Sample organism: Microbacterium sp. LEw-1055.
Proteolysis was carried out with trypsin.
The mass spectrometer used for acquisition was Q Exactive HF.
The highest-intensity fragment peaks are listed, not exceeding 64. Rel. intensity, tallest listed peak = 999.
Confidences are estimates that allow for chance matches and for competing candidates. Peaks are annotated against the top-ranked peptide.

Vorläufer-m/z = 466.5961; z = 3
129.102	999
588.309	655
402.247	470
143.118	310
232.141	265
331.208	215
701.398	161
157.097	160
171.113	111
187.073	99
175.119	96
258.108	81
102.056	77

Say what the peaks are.
102.056 is imm(E) | 129.102 is a2 | 143.118 is GL-CO internal | 157.097 is b2 | 171.113 is GL internal | 175.119 is y1 | 187.073 is GE internal | 232.141 is y2 | 258.108 is GEA internal | 331.208 is y3 | 402.247 is y4 | 588.309 is y6 | 701.398 is y7

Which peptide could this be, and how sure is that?
GVGLVEAALGEAVGR, 99%